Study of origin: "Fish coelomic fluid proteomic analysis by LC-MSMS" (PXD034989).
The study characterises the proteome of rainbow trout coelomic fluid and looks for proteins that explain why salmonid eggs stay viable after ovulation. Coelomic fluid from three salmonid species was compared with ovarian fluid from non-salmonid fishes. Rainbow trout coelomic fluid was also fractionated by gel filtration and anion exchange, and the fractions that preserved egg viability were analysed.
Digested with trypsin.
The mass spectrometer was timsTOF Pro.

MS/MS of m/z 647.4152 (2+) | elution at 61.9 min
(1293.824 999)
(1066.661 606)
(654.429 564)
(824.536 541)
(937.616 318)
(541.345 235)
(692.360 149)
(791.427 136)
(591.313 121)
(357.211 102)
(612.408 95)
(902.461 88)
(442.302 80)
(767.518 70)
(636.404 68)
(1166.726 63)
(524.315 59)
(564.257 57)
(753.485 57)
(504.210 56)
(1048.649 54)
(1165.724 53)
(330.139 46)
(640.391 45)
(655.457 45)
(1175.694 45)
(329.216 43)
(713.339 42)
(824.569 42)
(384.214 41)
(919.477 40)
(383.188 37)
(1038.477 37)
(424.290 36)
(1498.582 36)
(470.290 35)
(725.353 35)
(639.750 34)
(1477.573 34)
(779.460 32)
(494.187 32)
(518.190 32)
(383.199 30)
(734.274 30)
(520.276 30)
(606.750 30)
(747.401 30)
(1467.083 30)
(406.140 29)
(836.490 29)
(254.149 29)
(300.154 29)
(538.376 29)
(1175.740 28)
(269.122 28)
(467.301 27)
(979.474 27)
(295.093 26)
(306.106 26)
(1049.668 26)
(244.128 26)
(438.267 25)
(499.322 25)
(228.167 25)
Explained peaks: y5 = 541.35, y6 = 654.43, y7 = 767.52, y8 = 824.54, y9 = 937.62, y10 = 1066.66, y11 = 1165.72, b2 = 228.17, b3 = 357.21, b4 = 470.29, b6 = 640.39, b7 = 753.49, y4-NH3 = 467.30, y5-NH3 = 524.32, y10-H2O = 1048.65, a3 = 329.22, a4 = 442.30, a6 = 612.41, prec = 1293.82, internal-GPV = 254.15, internal-ELG = 300.15, y11+i = 1166.73
Peptide call: KVELGIIGPVIR 99%
Mods: none
Molecular formula: C60H108N16O15
Calculated monoisotopic mass: 1292.8180 Da
Precursor error: -1.7 ppm
Matched intensity: 69%
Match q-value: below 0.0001
Residues the ladder does not order: G8-R12